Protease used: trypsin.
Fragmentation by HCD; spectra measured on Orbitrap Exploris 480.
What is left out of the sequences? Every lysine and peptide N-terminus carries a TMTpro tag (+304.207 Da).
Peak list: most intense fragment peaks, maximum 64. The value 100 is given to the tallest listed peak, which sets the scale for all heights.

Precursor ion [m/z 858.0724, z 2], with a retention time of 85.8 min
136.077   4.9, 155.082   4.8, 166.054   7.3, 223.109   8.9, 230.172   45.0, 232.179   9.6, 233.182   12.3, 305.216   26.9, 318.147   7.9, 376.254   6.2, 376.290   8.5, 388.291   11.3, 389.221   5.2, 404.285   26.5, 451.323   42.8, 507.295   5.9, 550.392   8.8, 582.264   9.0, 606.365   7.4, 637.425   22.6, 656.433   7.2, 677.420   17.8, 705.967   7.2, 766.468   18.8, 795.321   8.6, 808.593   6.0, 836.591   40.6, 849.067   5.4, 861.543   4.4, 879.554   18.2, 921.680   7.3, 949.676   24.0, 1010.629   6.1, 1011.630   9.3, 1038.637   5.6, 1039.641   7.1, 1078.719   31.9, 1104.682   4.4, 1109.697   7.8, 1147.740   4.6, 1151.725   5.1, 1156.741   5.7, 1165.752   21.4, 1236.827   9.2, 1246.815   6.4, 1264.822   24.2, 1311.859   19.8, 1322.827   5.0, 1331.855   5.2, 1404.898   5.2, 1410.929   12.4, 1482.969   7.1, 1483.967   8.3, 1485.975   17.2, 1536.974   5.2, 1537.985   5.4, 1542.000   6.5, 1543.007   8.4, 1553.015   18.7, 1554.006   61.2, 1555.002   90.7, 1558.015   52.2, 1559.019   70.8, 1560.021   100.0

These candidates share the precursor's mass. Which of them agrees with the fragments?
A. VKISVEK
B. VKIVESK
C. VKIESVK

The answer is C. Matched b and y fragment ions: 9 for A, 9 for B and 13 for C.

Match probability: 99%
Ions assigned: 451.323 y1; 836.591 b2; 1078.719 b4; 305.216 intact tag; 404.285 b1; 1264.822 b6; 949.676 b3; 637.425 y3; 1165.752 b5; 1311.859 y6; 766.468 y4; 879.554 y5; 1236.827 a6; 550.392 y2; 376.290 a1; 921.680 a3; 656.433 y6²⁺; 1246.815 b6-H2O; 808.593 a2; 849.067 p-H2O²⁺; 1147.740 b5-H2O; 861.543 y5-H2O